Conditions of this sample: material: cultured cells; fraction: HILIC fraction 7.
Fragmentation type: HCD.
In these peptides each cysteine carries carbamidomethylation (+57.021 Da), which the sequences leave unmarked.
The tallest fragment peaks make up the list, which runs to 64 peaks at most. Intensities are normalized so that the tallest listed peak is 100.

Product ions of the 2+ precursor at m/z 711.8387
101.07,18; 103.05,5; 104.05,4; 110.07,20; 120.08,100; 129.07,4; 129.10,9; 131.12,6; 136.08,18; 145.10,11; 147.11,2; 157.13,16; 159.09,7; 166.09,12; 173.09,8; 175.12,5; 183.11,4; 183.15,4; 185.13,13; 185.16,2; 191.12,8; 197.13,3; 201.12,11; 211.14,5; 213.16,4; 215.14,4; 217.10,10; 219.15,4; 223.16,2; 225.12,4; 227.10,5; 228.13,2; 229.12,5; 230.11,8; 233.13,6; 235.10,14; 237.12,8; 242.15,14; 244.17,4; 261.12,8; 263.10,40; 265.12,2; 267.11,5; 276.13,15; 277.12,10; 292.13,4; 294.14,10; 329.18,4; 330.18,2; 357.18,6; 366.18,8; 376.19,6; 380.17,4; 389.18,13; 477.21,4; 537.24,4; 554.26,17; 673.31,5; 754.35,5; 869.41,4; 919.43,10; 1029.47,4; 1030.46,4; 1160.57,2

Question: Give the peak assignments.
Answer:
101.07: imm(Q)
110.07: imm(H)
120.08: imm(F)
136.08: imm(Y)
166.09: y1
201.12: internal DL-CO
228.13: internal QV
229.12: internal DL
233.13: internal PY-CO
235.10: a2
242.15: internal LQ
261.12: internal PY
263.10: b2
267.11: internal EH
276.13: y2-H2O
277.12: y2-NH3
292.13: internal YQ
294.14: y2
357.18: internal DLQ
366.18: internal VEH
376.19: b3
389.18: internal PYQ
537.24: y4-NH3
554.26: y4
869.41: b7
919.43: y7
1029.47: y8-H2O
1030.46: y8-NH3
1160.57: y9

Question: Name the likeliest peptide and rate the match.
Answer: FDLQVEHPYQF
P(correct): 0.99

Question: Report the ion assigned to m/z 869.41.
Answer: m/z 869.41 is identified as b7, representing the first 7 residues (FDLQVEH), charge 1+.

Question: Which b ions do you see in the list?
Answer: b2, b3 and b7.